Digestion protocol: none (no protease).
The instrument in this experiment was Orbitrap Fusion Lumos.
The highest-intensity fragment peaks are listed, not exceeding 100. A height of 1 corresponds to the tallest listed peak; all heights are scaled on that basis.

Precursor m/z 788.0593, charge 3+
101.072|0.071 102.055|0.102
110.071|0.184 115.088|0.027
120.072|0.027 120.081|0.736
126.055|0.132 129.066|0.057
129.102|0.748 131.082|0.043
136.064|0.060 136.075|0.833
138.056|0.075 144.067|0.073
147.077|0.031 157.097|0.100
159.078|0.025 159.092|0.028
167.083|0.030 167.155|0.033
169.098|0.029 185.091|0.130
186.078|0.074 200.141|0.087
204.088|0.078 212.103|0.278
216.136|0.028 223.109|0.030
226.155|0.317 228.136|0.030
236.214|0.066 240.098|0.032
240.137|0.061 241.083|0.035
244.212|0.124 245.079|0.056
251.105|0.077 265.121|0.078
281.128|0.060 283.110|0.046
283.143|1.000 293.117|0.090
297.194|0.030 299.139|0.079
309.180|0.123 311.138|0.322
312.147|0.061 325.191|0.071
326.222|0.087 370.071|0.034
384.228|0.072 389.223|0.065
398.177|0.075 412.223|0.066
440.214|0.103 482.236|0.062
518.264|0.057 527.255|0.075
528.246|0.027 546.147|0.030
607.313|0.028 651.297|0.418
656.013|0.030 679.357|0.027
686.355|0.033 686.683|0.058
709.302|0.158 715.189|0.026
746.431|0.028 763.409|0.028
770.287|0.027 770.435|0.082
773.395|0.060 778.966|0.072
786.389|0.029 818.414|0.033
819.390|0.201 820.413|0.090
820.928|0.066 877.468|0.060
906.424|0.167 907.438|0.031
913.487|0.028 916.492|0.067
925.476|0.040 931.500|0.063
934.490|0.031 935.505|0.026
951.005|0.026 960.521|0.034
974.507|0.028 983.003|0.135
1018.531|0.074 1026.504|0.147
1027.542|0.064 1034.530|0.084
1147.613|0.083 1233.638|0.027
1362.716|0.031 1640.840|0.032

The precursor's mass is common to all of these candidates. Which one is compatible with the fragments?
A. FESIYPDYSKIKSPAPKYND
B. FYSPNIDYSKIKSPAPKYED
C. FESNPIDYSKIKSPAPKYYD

Candidate B: FYSPNIDYSKIKSPAPKYED.

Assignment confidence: 0.99
Assignments: 283.143 (a2); 136.075 (imm Y); 120.081 (imm F); 651.297 (y5); 311.138 (b2); 226.155 (PK internal); 212.103 (PN internal); 819.390 (y7); 906.424 (y8); 1026.504 (y18^2); 983.003 (y17^2); 185.091 (SP internal); 440.214 (PNID internal); 102.055 (imm E); 157.097 (SP-CO internal); 293.117 (YE internal); 200.141 (NI-CO internal); 1034.530 (y9); 1147.613 (y10); 299.139 (SPN internal); 265.121 (YE-CO internal); 251.105 (YS internal); 398.177 (b3); 384.228 (KSPA internal); 325.191 (PNI internal); 412.223 (SPNI internal); 820.928 (b14^2); 389.223 (PKY internal); 281.128 (SPN-H2O internal); 877.468 (y15^2); 518.264 (PKYE internal); 245.079 (y2-H2O); 925.476 (y16-H2O^2); 686.355 (PAPKYE internal); 1640.840 (b14); 934.490 (y16^2); 1362.716 (y12); 223.109 (YS-CO internal); 297.194 (APK internal); 167.083 (SP-H2O internal); 228.136 (NI internal); 169.098 (PA internal); 216.136 (SK internal); 763.409 (y13^2); 974.507 (y17-NH3^2)